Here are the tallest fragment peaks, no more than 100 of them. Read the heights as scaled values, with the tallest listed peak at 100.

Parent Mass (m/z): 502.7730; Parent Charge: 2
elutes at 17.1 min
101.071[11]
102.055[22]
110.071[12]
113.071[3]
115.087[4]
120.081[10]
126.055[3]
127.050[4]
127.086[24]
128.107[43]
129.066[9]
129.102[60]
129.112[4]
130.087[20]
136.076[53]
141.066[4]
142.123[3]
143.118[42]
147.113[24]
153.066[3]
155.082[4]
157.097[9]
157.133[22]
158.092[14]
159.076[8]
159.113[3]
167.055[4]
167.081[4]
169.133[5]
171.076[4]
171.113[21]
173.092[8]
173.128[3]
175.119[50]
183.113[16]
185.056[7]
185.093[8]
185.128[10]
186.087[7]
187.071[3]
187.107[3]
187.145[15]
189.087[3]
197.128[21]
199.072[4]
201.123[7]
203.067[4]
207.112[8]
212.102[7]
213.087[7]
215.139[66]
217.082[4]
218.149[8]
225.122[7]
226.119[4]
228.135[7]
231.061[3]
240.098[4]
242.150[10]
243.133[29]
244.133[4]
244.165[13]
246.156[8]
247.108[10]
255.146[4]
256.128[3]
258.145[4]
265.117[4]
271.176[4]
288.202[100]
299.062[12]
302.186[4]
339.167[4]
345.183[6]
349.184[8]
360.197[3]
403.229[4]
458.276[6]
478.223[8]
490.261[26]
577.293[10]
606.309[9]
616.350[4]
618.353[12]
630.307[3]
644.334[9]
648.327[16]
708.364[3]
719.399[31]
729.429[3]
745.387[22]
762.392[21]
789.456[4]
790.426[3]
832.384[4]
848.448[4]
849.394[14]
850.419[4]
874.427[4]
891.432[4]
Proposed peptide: [+43.0058]-LETKSDLR
Est. probability: 70%
Next best: LETK[+43.0058]SDLR 15%
Too few site-determining ions to place the modification firmly.
Protein match: Plastid lipid-associated protein/fibrillin conserved domain-containing protein (PTTT1_LOCUS11711, A0A8J9S553); Location: 226-233; Species: Phaeodactylum tricornutum; Observed mass: 1003.531 Da
Fragment annotation (first sequence): 288.20 y2, 129.10 a1, 175.12 y1, 719.40 y6, 490.26 y4, 102.06 immonium E, 158.09 y1-NH3, 618.35 y5, 157.10 b1, 848.45 y7, 403.23 y3, 271.18 y2-NH3, 129.11 immonium R, 258.15 b4++

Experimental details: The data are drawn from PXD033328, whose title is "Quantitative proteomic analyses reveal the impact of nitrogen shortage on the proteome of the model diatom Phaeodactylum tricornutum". The sample under study is from Phaeodactylum tricornutum. Recorded for this sample: strain: Pt1 CCMP2561; material: cells; time: 7 days. The protease used was trypsin. Acquisition details: instrument Q Exactive HF, fragmentation HCD.